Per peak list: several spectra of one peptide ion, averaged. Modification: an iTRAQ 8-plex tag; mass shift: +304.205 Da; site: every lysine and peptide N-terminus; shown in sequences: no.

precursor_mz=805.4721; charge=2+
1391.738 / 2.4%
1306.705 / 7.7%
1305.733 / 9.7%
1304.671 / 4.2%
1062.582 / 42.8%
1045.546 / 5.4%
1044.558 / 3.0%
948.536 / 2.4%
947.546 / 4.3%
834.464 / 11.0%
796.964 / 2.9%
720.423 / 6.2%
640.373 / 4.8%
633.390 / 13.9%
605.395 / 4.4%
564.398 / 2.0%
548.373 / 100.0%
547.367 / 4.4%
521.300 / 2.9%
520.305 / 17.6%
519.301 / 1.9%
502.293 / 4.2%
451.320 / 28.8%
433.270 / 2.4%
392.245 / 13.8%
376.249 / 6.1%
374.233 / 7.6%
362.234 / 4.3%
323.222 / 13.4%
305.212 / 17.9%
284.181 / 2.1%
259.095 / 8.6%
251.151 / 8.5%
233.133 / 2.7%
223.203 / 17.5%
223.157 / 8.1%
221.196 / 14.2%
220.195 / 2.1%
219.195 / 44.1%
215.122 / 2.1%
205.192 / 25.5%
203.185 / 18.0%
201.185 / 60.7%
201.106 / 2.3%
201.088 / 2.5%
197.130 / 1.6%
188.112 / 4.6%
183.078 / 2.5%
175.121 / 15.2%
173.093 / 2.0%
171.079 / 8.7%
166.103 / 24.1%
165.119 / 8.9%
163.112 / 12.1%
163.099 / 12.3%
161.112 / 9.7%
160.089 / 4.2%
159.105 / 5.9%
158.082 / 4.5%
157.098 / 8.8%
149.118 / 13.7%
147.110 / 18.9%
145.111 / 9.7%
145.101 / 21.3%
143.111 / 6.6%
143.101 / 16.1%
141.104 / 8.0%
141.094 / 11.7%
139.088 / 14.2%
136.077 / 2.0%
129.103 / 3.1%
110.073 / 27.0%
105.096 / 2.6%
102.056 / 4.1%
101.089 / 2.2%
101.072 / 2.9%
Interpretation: SQLSNLDPK [0.99]
Chemical formula: C56[13C]14H120N18[15N]2O22 | Theoretical neutral mass: 1608.9296 Da | Intensity explained: 33% | Backbone bonds with an ion: 8 of 8 | Residues whose order the peaks leave open: none
Identified fragments: y1 = 451.320 | y2 = 548.373 | b1 = 392.245 | b2 = 520.305 | b3 = 633.390 | b4 = 720.423 | b5 = 834.464 | b6 = 947.546 | b7 = 1062.582 | b2-H2O = 502.293 | b7-H2O = 1044.558 | b7-NH3 = 1045.546 | a3 = 605.395 | precursor-NH3^2 = 796.964 | immonium Q = 101.072 | whole tag = 305.212 | b2 iso1 = 521.300 | b6 iso1 = 948.536

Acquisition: The sample material stems from Escherichia coli. Precursors were fragmented using HCD.